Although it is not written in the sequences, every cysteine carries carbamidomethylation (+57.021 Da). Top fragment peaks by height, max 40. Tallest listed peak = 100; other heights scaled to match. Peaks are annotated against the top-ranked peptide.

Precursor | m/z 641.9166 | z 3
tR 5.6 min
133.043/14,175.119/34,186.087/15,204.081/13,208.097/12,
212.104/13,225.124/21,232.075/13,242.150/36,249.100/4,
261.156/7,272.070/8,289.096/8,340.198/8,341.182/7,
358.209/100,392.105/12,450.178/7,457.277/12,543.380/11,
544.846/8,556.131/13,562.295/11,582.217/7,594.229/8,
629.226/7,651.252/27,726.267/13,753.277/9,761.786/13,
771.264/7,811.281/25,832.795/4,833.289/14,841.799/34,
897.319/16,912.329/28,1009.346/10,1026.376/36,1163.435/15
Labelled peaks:
imm(C(cam)) 133.043
y1 175.119
internal-CA-CO 204.081
b2-NH3 225.124
internal-CA 232.075
b2 242.150
internal-QC 289.096
internal-CAC 392.105
y3 450.178
y10++ 582.217
y5 594.229
y6 651.252
y12++ 726.267
y13-NH3++ 753.277
y13++ 761.786
y7 811.281
y14-H2O++ 832.795
y14-NH3++ 833.289
y14++ 841.799
y15-NH3++ 897.319
y8 912.329
y9-NH3 1009.346
y9 1026.376
y10 1163.435
Candidate: LQCACQHNTCGGSCDR
Probability correct: 0.99
PTMs: only the fixed ones; Molecular formula: C70H114N28O28S4; Calculated monoisotopic mass: 1922.7240 Da; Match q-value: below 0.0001; Order not shown by the fragments: L1-Q2, C5-Q6, G12-S13, C14-D15

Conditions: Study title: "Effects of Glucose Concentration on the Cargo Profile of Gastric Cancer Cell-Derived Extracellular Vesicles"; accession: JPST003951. The specimen is from Mus musculus. Recorded for this sample: strain: GAN-KP gastric cancer cells; material: extracellular vesicles from conditioned medium. Proteins were cut into peptides with trypsin. Recorded on Q Exactive.